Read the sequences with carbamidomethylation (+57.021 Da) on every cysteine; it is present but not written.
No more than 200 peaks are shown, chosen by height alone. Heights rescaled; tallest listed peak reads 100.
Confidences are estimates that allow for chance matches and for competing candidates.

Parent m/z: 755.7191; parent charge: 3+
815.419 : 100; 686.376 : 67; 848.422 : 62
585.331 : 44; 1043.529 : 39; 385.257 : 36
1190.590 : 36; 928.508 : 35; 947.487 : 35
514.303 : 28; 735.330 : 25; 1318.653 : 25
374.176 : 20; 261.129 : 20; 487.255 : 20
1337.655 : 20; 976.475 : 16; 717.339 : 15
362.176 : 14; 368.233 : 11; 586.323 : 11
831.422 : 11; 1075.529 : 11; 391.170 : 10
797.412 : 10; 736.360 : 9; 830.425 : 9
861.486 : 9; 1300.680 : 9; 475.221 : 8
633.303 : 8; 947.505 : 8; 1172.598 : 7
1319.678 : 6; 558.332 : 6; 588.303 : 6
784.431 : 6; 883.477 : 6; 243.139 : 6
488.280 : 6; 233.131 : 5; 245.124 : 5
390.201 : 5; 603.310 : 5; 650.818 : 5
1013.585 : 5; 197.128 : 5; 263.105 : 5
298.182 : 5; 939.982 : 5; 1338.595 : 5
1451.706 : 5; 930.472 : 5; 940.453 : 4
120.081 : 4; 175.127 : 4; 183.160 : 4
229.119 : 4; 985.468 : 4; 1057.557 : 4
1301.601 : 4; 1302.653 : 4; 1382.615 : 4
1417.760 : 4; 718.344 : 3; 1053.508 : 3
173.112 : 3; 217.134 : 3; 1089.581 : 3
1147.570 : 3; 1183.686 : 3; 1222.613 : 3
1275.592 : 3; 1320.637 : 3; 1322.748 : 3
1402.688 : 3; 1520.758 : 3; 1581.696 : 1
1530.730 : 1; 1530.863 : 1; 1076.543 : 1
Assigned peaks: [(385.257, "y3"), (514.303, "y4"), (585.331, "y5"), (686.376, "y6"), (815.419, "y7"), (928.508, "y8"), (1043.529, "y9"), (1190.590, "y10"), (1318.653, "y11"), (1417.760, "y12"), (830.425, "y14²⁺"), (261.129, "b2"), (362.176, "b3"), (735.330, "b6"), (848.422, "b7"), (947.487, "b8"), (1075.529, "b9"), (1222.613, "b10"), (1337.655, "b11"), (368.233, "y3-NH3"), (797.412, "y7-H2O"), (1172.598, "y10-H2O"), (650.818, "y11-H2O²⁺"), (197.128, "b2-CH4SO"), (717.339, "b6-H2O"), (1057.557, "b9-H2O"), (1320.637, "b11-NH3"), (233.131, "a2"), (229.119, "int DI"), (390.201, "int FEL"), (487.255, "int PFEL"), (586.323, "int PFELV"), (120.081, "imm. F"), (718.344, "b6-H2O isotope")]
Top hit: M(+15.99)LTPFELVQFDIETAEPLR
How sure: secure
Modified residues: oxidation on M1
Explained intensity: 74%
Bond coverage: 14 of 18
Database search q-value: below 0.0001
Observed mass: 2264.135 Da

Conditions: Digest: trypsin.